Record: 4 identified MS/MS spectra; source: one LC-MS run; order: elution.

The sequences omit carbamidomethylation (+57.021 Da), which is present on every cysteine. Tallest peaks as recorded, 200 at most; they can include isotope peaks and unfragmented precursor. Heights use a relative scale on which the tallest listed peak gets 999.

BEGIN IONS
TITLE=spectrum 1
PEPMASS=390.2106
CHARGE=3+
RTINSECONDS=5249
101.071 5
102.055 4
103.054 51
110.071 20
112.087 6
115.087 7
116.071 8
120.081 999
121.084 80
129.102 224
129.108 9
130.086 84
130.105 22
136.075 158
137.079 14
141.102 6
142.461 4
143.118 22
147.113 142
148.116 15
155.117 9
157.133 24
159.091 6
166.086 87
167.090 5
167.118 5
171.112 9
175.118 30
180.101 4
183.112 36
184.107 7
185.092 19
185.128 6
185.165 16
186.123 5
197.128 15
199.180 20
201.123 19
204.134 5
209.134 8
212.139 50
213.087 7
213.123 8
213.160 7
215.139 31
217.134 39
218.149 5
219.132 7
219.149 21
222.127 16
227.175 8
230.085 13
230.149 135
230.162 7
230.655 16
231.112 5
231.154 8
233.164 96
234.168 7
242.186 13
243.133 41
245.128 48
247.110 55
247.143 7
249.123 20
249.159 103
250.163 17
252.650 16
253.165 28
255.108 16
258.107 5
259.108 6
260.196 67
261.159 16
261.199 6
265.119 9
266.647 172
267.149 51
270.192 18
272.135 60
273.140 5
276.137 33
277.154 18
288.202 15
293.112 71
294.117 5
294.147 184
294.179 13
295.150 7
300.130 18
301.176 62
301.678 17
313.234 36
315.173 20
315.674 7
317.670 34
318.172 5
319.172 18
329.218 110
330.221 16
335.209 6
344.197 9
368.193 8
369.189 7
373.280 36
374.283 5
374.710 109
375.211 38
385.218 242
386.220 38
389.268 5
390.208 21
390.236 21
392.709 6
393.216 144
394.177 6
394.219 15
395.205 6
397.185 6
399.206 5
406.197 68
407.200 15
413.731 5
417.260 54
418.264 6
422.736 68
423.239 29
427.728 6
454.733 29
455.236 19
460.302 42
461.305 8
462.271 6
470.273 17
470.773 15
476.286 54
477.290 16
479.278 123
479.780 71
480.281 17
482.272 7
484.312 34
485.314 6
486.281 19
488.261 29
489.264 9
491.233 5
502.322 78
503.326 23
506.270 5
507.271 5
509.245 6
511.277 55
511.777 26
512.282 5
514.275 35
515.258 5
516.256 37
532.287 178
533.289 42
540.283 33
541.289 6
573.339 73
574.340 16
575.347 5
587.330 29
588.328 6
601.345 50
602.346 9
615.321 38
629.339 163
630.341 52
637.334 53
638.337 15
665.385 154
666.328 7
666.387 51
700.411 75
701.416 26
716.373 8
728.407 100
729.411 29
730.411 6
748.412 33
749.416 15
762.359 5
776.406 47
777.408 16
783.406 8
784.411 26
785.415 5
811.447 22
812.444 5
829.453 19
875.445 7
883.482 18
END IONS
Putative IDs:
- FLRDPFVM(+15.99)K (confidence 99%)
Modified residues: oxidation on M8
Marked peaks:
imm F	120.081
int(LRD)	385.218
y1-18	129.102
y2	294.147
b4	532.287
b4^2	266.647
b5	629.339
y3	393.216
y1	147.113
y2-64	230.149
y8-64^2	479.278
y3-64	329.218
a2	233.164
y1-17	130.086
imm F isotope	121.084
y5-64	573.339
y8-64^2 isotope	479.780
y7-64^2	422.736
int(RD)	272.135
int(VM(+15.99))	247.110
y8^2	511.277
b3	417.260
y4-64	476.286
y5	637.334
b5 isotope	630.341
b4^2 isotope	267.149
a5	601.345
int(PF)	245.128
b6	776.406
b4 isotope	533.289
int(PF-28)	217.134
int(LRD) isotope	386.220
int(RDPF)	516.256
b4-18	514.275
y2-18	276.137
y4	540.283
a6	748.412
y7^2	454.733
y7-64^2 isotope	423.239
y8^2 isotope	511.777
y1-18 isotope	130.105
precursor^3	390.208
int(FV-28)	219.149
b5^2	315.173
y7^2 isotope	455.236
int(DP-28)	185.092
y5^2	319.172
int(LR)	270.192
y8-64^2 2nd isotope	480.281
b2	261.159
y4-64 isotope	477.290
b6 isotope	777.408
y5-64 isotope	574.340
y3-64 isotope	330.221
a6 isotope	749.416
y1 isotope	148.116
y5 isotope	638.337
y3 isotope	394.219
a5 isotope	602.346
int(PFV)	344.197
b3^2	209.134
int(FV)	247.143
y2 isotope	295.150
a2 isotope	234.168
int(LRDP)	482.272
b5^2 isotope	315.674
int(RDP)	369.189
int(DP)	213.087
b3 isotope	418.264
int(FVM(+15.99))	394.177
y4 isotope	541.289
imm R-17	112.087
y5-64 2nd isotope	575.347
y8^2 2nd isotope	512.282
b4-17	515.258
int(PFVM(+15.99))	491.233
int(RD) isotope	273.140

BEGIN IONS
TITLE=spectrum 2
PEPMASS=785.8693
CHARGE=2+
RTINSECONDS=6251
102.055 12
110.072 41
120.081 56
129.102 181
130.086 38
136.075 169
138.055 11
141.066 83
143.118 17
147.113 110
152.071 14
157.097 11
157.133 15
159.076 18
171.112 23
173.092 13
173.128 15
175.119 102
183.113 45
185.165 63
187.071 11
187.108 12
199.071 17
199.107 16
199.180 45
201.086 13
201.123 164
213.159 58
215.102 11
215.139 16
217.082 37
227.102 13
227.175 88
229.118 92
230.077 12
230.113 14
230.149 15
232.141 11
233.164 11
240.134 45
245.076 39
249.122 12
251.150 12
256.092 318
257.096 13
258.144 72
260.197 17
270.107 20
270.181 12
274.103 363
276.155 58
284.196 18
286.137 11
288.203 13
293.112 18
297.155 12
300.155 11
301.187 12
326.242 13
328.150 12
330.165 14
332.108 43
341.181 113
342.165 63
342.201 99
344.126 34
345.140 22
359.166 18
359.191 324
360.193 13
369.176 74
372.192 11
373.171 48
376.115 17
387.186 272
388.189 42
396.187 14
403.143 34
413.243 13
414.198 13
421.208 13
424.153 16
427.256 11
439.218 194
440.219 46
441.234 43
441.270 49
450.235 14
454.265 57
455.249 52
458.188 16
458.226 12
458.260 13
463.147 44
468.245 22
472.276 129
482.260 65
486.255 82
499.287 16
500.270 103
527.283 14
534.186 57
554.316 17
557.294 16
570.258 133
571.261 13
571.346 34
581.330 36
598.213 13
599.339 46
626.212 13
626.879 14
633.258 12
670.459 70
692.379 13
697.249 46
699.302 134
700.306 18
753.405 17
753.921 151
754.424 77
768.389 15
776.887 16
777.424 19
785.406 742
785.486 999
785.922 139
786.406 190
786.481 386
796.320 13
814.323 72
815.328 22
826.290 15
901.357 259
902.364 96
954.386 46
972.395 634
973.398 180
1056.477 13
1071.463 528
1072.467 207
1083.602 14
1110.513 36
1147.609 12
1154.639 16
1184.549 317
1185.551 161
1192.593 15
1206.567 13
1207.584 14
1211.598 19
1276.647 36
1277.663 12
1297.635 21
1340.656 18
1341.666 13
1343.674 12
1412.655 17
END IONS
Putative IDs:
- GTEVLVASDEMYEK (confidence 99%)
Modified residues: none
Marked peaks:
y8	972.395
y9	1071.463
int(ASD)	274.103
a4	359.191
int(ASD-18)	256.092
y10	1184.549
b4	387.186
y7	901.357
y9 isotope	1072.467
y3	439.218
y1-18	129.102
y8 isotope	973.398
imm Y	136.075
int(EV-28)	201.123
y10 isotope	1185.551
y5	699.302
y4	570.258
a5	472.276
y1	147.113
b5	500.270
int(EVL)	342.201
y7 isotope	902.364
int(EV)	229.118
b2-18	141.066
b4-18	369.176
y2-18	258.144
y6	814.323
b5-18	482.260
int(VL-28)	185.165
int(VL)	213.159
y2	276.155
int(EVLV)	441.270
int(VASD)	373.171
b6	599.339
y8-18	954.386
y3 isotope	440.219
int(SDEM)	463.147
int(SDE)	332.108
b4 isotope	388.189
int(DE)	245.076
y1-17	130.086
int(DE-28)	217.082
b6-18	581.330
int(ASDE)	403.143
a6	571.346
int(VA)	171.112
y6 isotope	815.328
b3-18	270.107
y5 isotope	700.306
b2	159.076
int(YE)	293.112
int(LVA)	284.196
y12	1412.655
int(DEM)	376.115
int(VA-28)	143.118
int(EMY)	424.153
int(TEV)	330.165
y4 isotope	571.261
y6-18	796.320
y3-18	421.208
a4 isotope	360.193
int(ASD-18) isotope	257.096
imm E	102.055

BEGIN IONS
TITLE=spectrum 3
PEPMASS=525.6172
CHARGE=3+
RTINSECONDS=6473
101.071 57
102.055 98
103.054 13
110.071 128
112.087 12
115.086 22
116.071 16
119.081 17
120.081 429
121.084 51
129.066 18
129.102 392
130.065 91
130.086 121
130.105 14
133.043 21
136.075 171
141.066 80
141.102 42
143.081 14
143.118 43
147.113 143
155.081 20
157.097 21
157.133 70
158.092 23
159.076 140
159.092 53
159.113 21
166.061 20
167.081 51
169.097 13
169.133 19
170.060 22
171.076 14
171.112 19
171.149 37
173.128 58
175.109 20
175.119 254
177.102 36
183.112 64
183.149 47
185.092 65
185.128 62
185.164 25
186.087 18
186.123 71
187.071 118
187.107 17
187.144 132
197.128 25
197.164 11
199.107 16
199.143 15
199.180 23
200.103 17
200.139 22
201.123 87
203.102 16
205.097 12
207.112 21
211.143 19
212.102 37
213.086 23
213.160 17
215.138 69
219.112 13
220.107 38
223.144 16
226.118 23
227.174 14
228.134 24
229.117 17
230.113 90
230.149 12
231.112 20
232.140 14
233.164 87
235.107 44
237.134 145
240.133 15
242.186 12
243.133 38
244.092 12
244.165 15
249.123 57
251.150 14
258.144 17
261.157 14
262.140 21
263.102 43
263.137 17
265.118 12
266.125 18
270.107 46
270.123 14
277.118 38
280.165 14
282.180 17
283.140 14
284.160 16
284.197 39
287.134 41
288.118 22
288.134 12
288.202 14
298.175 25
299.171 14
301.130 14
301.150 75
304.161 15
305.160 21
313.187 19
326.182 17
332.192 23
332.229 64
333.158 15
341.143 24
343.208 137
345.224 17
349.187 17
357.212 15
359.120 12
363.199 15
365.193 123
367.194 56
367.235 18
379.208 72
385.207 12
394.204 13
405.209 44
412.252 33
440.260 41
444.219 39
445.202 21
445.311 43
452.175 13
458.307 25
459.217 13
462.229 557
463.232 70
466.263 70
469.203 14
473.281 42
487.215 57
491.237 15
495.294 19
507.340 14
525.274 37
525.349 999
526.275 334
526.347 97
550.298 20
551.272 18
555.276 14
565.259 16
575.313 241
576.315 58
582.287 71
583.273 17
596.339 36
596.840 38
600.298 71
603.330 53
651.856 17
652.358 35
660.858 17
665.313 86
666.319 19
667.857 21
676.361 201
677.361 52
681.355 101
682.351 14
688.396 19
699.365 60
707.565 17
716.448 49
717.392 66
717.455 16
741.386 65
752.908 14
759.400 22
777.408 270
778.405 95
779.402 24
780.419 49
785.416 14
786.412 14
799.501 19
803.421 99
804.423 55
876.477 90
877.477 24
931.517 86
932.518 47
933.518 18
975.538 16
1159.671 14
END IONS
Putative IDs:
- GETQAIVVTTLGTER (confidence 99%)
Modified residues: none
Marked peaks:
y4	462.229
y7	777.408
y1	175.119
y5	575.313
y6	676.361
a2	159.076
b2	187.071
b7-18	681.355
imm E	102.055
y7 isotope	778.405
y8	876.477
int(TQA)	301.150
b6-18	582.287
b6	600.298
y4 isotope	463.232
b7	699.365
y5 isotope	576.315
imm Q	101.071
b5	487.215
y6 isotope	677.361
b8-18	780.419
b3-18	270.107
y3	405.209
y2-17	287.134
y4-18	444.219
int(AIV)	284.197
int(QAIV)	412.252
y7 2nd isotope	779.402
y8 isotope	877.477
y1-17	158.092
b3	288.118
y4-17	445.202
int(QAI)	313.187
b6-17	583.273
y9	975.538
y2	304.161
b5-18	469.203
int(TQA-18)	283.140
y11	1159.671
a5	459.217
imm R-17	112.087

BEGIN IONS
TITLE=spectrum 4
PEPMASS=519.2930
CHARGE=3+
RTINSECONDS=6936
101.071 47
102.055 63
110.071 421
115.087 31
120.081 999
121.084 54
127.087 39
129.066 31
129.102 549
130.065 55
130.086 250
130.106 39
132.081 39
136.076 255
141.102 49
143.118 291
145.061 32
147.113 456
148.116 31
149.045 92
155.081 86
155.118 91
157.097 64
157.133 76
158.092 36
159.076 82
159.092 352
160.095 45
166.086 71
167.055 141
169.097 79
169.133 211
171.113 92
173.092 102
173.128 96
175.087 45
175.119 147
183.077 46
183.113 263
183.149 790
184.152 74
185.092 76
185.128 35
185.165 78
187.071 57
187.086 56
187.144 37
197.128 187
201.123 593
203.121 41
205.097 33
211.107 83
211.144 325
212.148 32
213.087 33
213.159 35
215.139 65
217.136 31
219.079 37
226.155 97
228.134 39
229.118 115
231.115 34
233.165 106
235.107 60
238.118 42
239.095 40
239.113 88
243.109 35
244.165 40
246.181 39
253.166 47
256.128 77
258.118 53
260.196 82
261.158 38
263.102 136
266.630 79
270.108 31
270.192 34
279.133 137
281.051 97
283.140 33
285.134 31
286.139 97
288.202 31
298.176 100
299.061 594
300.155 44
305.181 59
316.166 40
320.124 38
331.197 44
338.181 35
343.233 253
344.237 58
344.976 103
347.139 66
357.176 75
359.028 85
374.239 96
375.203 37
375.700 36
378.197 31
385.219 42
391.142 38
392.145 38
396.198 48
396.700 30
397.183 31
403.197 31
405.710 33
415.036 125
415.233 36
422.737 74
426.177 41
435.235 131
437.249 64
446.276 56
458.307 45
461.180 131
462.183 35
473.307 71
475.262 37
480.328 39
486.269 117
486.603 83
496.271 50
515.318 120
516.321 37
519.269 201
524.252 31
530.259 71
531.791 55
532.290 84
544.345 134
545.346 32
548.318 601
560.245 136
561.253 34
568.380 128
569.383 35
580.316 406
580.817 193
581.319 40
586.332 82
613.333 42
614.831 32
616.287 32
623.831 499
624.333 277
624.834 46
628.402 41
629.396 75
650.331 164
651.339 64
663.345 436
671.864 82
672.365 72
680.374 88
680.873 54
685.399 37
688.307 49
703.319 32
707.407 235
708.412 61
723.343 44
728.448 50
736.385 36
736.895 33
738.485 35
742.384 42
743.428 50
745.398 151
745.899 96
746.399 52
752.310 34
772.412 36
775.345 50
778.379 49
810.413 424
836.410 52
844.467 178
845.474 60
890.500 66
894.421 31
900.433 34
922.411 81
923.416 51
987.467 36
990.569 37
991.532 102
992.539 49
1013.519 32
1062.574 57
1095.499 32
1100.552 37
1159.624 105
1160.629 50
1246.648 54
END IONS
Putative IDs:
- VPISPAFHYAVGGIK (confidence 99%)
Modified residues: none
Marked peaks:
imm F	120.081
y1-18	129.102
y12^2	623.831
y1	147.113
imm H	110.071
y11^2	580.316
y12^2 isotope	624.333
imm Y	136.076
y1-17	130.086
y7	707.407
a2	169.133
y11^2 isotope	580.817
b2	197.128
y8	844.467
y6	544.345
y14^3	486.269
y11	1159.624
y9	991.532
int(PIS)	298.176
y4	374.239
y13^2	680.374
y14^3 isotope	486.603
y13-17^2	671.864
y2	260.196
int(SPA)	256.128
y8^2	422.737
y13-17^2 isotope	672.365
y5	473.307
y7 isotope	708.412
y8 isotope	845.474
y10	1062.574
y10^2	531.791
y13^2 isotope	680.873
imm F isotope	121.084
y12	1246.648
y9^2	496.271
y11 isotope	1160.629
y9 isotope	992.539
y12^2 2nd isotope	624.834
int(PISPAF)	613.333
int(SPA-18)	238.118
int(PAF)	316.166
y11^2 2nd isotope	581.319
y1-18 isotope	130.106
int(AVG)	228.134
y12-18^2	614.831
int(PAFHY)	616.287
y6 isotope	545.346
int(SPAF)	403.197
y1 isotope	148.116

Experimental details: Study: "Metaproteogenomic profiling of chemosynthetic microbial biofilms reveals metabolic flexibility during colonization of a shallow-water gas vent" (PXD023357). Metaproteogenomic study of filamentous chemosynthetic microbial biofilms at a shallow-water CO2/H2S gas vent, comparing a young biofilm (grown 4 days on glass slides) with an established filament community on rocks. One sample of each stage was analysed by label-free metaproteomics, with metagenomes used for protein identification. Proteins extracted in Laemmli buffer with DTT, sonication, 95 °C, then urea; SDS-PAGE in-gel tryptic digest; label-free nanoLC-MS/MS on C18 with Q Exactive HF, data-dependent top-20 HCD; X!Tandem search against metagenomes. Experimental condition: organism: microbial mat metagenome (Epsilon- and Gammaproteobacteria); material: filamentous microbial biofilm; setting: shallow-water marine gas vent, about 3 m depth; extract: total protein, Laemmli buffer and urea, in-gel trypsin digest; method: label-free nanoLC-MS/MS, C18, Q Exactive HF, data-dependent acquisition. The digesting enzyme was trypsin.